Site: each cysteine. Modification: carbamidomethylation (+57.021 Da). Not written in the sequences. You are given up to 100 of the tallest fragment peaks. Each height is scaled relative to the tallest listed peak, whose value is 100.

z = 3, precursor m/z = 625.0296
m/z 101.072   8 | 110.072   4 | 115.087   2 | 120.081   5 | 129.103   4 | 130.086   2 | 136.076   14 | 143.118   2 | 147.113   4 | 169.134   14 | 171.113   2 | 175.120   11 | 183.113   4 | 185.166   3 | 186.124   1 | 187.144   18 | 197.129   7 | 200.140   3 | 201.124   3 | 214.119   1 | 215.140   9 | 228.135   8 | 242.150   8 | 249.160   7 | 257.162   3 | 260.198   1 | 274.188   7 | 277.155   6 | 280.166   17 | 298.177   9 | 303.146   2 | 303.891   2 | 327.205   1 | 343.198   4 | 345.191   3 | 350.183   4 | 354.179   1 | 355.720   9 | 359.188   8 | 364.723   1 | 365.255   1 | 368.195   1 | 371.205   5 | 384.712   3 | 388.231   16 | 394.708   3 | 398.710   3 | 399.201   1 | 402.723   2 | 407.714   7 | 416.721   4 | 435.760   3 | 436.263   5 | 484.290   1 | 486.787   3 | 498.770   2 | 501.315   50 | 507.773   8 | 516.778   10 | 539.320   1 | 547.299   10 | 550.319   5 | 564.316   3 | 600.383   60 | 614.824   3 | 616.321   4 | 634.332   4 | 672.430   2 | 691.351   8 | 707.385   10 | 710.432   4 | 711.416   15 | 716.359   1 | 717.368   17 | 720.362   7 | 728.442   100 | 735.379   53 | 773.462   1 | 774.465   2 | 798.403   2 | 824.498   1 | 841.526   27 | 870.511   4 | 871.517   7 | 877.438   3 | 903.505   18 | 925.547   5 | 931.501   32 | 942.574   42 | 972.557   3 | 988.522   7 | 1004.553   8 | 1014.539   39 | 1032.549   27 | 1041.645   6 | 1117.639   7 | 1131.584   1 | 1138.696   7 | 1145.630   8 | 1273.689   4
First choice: YRVQSTPVTIQVINVR - very high, 99%
Modified residues: none
Chemical formula: C83H141N25O24
Monoisotopic mass: 1872.0581 Da
Precursor mass error: +4.7 ppm
Protein's organism: Homo sapiens
Observed mass: 1872.067 Da
Residues whose order the peaks leave open: Y1-Q4
Explained peaks: {"175.120": "y1", "274.188": "y2", "388.231": "y3", "501.315": "y4", "600.383": "y5", "728.442": "y6", "364.723": "y6^2", "841.526": "y7", "942.574": "y8", "1041.645": "y9", "1138.696": "y10", "547.299": "b4", "634.332": "b5", "735.379": "b6", "368.195": "b6^2", "416.721": "b7^2", "931.501": "b8", "1032.549": "b9", "516.778": "b9^2", "1145.630": "b10", "1273.689": "b11", "257.162": "y2-17", "371.205": "y3-17", "484.290": "y4-17", "711.416": "y6-17", "824.498": "y7-17", "925.547": "y8-17", "303.146": "b2-17", "616.321": "b5-18", "717.368": "b6-18", "359.188": "b6-18^2", "407.714": "b7-18^2", "1014.539": "b9-18", "507.773": "b9-18^2", "564.316": "b10-18^2", "707.385": "a6", "903.505": "a8", "1004.553": "a9", "1117.639": "a10", "169.134": "PV-28 internal", "183.113": "VT-18 internal", "186.124": "NV-28 internal", "187.144": "TI-28 internal", "197.129": "PV internal", "200.140": "VQ-28 internal", "201.124": "VT internal", "214.119": "NV internal", "215.140": "TI internal", "228.135": "VQ internal", "242.150": "IQ internal", "280.166": "TPV-18 internal", "298.177": "TPV internal", "327.205": "VIN internal", "343.198": "TIQ internal", "539.320": "PVTIQ internal", "101.072": "imm. Q", "136.076": "imm. Y"}

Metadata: Taxonomy: Homo sapiens. Conditions of this sample: material: stimulated saliva; extract: LysC and trypsin digest; method: nano-LC C18 reversed phase, Q Exactive HF, top12 DDA HCD. Proteins were proteolysed with trypsin. The data were collected using HCD fragmentation.